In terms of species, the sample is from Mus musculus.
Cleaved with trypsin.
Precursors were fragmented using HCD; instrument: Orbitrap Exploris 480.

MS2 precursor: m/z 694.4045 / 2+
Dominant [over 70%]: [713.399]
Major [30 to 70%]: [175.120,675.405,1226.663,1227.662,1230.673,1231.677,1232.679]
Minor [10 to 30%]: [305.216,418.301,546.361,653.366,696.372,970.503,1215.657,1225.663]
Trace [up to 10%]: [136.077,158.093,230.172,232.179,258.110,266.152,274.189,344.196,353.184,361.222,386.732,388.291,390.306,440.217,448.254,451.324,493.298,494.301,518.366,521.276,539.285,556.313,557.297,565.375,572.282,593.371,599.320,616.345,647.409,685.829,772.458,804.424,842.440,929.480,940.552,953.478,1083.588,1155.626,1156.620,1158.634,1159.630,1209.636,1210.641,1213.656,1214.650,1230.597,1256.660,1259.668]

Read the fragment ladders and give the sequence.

The neutral mass is 1386.794 Da for the 2+ precursor at m/z 694.4045.

Here is the y series, read from the C-terminus and starting from water plus a proton (19.018):
y1 175.120: +156.102 = R
y2 274.189: +99.069 = V
y3 361.222: +87.033 = S
y4 448.254: +87.032 = S
y6 616.345: +168.091 = a mass that would fit A + P
y7 713.399: +97.054 = P
y8 842.440: +129.041 = E
y9 970.503: +128.063 = Q
Beyond the last y ion, up to the whole peptide (MH+): 417.30 = L/I with the terminal +304.21

b series, read from the N-terminus, starting from a proton (1.007):
b1 418.301: +417.294 = L/I with the terminal +304.21
b2 546.361: +128.060 = Q
b3 675.405: +129.044 = E
b4 772.458: +97.053 = P
b6 940.552: +168.094 = a mass that would fit A + P

These steps get as far as (tmtpro)-LQEP{168.094}SSVR, leaving the gaps open. L stands for leucine or isoleucine, which have the same mass.

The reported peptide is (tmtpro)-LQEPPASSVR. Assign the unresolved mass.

168.094 = PA (calculated 168.090)
Peptide mass: 1386.779 Da (calculated).

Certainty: 0.99
Annotation:
158.093,y1-NH3
175.120,y1
258.110,internal-QE
266.152,internal-PPA
274.189,y2
305.216,tag ion
344.196,y3-NH3
353.184,internal-PPAS
361.222,y3
390.306,a1
418.301,b1
440.217,internal-PPASS
448.254,y4
518.366,a2
539.285,internal-PPASSV
546.361,b2
599.320,y6-NH3
616.345,y6
647.409,a3
675.405,b3
696.372,y7-NH3
713.399,y7
772.458,b4
842.440,y8
940.552,b6
953.478,y9-NH3
970.503,y9